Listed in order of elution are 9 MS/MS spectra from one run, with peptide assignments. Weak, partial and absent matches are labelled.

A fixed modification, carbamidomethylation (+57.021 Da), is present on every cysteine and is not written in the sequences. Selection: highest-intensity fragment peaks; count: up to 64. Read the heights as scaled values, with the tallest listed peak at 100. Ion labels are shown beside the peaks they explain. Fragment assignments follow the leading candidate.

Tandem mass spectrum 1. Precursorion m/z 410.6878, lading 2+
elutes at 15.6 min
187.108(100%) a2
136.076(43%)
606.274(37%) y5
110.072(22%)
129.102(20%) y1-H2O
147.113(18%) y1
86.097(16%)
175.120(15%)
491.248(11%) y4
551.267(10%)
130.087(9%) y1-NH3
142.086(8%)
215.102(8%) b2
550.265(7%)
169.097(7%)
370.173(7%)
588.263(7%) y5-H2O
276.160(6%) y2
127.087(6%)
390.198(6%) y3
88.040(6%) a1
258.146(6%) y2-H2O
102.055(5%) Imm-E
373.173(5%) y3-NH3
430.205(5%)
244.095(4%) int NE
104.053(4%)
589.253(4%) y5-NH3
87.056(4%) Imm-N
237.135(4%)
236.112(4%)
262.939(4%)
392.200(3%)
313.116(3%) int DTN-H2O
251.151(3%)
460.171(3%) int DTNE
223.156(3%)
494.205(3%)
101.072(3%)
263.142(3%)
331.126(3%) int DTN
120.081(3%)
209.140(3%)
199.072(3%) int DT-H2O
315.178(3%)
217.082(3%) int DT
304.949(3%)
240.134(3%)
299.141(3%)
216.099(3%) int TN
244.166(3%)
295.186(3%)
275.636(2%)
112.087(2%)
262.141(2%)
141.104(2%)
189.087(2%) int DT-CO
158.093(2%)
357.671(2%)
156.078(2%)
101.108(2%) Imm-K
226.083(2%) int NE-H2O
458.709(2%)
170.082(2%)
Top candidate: DVDTNEK
Chance of being right: 90%
Mass error: +0.0 ppm | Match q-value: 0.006 | Measured neutral mass: 819.361 Da

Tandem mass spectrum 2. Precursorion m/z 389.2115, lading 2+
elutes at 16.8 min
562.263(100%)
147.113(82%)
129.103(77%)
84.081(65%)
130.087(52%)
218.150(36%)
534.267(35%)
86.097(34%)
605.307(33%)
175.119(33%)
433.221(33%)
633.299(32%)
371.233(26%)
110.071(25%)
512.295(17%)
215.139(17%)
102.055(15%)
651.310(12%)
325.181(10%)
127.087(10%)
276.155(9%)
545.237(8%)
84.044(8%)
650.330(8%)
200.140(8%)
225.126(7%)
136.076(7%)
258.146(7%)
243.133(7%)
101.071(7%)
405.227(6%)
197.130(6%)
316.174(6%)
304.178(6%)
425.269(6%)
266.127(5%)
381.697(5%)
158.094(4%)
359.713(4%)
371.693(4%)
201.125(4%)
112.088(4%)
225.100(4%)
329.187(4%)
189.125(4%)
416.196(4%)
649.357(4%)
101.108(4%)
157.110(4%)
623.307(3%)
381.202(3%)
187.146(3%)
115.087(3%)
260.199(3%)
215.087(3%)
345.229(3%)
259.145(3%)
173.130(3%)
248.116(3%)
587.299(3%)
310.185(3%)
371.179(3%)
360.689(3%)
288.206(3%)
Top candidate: no confident match
Measured neutral mass: 776.408 Da

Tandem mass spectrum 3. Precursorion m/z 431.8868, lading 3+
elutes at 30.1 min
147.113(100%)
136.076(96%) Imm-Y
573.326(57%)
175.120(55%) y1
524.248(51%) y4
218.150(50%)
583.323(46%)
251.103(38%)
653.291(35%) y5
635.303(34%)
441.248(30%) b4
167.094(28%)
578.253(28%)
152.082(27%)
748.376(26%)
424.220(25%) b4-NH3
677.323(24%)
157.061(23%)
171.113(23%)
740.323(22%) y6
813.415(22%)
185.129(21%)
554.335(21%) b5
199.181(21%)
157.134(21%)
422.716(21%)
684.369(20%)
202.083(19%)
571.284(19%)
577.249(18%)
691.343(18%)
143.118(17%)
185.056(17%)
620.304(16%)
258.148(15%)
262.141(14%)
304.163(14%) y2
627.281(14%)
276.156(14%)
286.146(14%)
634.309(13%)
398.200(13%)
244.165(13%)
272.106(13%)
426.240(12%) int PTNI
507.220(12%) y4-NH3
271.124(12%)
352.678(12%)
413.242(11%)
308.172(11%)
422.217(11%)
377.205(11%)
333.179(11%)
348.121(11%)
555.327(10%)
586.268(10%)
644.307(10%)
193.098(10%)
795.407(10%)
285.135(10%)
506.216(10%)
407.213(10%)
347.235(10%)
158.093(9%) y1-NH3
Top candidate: KPTNISEGYER
Chance of being right: 98%
Mass error: +1.9 ppm | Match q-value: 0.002 | Measured neutral mass: 1292.639 Da

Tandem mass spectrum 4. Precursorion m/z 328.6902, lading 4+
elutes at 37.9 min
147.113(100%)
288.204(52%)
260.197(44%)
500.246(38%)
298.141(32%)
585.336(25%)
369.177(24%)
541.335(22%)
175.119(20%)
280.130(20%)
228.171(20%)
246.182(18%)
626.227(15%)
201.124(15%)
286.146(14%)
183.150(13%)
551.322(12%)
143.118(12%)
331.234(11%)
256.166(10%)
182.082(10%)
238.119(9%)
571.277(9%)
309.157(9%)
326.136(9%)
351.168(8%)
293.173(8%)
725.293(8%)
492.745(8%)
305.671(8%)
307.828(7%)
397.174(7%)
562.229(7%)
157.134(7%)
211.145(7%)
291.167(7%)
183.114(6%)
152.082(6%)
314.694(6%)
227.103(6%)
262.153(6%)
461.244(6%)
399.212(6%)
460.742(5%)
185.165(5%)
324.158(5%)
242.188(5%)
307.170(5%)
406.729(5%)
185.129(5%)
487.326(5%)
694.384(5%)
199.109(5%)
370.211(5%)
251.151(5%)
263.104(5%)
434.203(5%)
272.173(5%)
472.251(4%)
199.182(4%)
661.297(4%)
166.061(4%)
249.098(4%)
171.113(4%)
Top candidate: unassigned
Measured neutral mass: 1310.732 Da

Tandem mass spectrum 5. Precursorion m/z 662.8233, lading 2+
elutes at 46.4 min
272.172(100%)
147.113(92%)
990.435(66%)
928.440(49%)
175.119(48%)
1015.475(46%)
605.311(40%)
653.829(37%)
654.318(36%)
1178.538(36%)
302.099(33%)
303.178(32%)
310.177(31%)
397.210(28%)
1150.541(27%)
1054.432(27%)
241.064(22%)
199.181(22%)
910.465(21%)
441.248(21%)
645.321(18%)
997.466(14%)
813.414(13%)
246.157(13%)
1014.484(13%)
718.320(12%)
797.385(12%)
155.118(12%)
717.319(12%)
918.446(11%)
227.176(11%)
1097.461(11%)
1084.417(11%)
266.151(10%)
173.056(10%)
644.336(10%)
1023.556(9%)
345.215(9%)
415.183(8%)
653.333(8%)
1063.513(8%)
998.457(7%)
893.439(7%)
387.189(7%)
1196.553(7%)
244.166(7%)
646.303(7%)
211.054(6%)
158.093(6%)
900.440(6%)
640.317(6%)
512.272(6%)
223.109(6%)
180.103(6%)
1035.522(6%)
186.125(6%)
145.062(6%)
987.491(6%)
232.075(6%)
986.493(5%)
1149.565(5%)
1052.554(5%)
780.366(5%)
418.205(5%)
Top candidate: unassigned
Measured neutral mass: 1323.632 Da

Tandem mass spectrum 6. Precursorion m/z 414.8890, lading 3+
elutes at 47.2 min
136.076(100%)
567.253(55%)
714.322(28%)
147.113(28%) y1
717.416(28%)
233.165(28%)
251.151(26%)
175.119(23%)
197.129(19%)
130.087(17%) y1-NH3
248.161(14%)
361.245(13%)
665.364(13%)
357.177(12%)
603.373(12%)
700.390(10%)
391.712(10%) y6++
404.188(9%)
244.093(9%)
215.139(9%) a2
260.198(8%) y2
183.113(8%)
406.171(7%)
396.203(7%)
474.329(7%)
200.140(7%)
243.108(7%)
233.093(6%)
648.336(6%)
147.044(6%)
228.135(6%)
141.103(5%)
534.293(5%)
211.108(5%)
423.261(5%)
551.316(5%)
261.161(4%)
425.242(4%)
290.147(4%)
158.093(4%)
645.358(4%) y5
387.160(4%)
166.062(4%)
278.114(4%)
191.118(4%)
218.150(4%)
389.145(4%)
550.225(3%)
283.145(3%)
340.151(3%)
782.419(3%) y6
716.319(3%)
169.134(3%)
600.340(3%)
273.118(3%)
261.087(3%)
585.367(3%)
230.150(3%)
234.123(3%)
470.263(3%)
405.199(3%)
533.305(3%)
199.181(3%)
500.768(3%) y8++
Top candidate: EIAFHQEQIK
Chance of being right: 70%
Other candidates: YNQIRCFIK at M+1 (prob. 5%)
Measured neutral mass: 1241.645 Da

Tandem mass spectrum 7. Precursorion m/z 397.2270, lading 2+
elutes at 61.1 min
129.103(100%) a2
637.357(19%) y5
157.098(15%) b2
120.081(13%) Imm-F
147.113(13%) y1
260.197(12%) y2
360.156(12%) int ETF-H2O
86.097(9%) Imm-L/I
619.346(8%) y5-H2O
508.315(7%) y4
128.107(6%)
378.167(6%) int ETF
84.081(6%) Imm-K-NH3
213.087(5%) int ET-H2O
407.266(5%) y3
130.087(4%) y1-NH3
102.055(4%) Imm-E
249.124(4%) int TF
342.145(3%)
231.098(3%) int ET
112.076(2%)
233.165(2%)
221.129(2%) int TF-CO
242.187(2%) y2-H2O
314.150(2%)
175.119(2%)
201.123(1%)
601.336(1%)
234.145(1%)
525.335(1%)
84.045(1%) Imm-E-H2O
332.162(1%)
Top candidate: GVETFLK
Chance of being right: 90%
Mass error: +1.6 ppm | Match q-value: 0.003 | Measured neutral mass: 792.439 Da

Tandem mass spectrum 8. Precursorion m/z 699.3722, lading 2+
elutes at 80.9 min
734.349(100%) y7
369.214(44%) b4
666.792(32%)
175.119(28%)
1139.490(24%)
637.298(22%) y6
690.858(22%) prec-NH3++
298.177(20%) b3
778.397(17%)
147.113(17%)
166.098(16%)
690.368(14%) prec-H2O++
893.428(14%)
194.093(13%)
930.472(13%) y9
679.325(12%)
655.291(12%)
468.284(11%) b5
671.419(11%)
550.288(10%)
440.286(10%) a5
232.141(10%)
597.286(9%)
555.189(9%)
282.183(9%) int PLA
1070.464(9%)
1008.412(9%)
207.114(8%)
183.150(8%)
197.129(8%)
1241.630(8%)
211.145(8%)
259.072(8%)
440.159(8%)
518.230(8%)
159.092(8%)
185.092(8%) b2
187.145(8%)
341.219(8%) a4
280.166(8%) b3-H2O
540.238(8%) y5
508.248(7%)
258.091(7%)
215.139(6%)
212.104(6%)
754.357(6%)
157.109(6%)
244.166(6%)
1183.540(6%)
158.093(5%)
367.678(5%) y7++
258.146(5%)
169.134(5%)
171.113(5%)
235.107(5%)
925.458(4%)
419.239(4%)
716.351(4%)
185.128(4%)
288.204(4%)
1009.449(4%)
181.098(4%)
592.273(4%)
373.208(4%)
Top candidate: SPLAVPVPPPTDAH
Chance of being right: 90%
Mass error: -3.7 ppm | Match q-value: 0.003 | Measured neutral mass: 1396.730 Da

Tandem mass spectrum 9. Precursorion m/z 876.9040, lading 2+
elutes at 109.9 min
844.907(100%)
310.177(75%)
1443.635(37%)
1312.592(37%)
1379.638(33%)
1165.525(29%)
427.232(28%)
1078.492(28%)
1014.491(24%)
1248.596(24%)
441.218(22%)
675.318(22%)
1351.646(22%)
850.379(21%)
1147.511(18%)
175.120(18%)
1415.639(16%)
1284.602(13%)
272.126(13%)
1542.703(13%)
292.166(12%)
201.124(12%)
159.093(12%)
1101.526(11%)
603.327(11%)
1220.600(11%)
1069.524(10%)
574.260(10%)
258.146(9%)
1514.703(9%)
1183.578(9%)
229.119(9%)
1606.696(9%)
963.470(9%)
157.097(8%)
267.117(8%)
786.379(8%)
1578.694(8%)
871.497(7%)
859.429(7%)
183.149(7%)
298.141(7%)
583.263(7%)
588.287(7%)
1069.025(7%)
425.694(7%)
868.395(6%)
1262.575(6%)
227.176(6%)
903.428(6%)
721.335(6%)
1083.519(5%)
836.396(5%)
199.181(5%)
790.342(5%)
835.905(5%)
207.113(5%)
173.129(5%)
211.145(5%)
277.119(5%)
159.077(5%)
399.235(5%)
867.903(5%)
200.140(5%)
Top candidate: not identified
Measured neutral mass: 1751.793 Da

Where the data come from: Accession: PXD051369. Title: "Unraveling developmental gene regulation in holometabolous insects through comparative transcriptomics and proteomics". Organism: Bombyx mori. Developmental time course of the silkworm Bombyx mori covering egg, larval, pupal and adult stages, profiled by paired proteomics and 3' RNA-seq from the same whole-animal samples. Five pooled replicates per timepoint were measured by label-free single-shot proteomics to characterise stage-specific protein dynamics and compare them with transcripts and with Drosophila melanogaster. Experimental condition: material: whole animal; time: pupa, day 3 post-pupation; stage: pupa. The digest was prepared with trypsin. Instrument used: Orbitrap Exploris 480. Fragmentation used: HCD.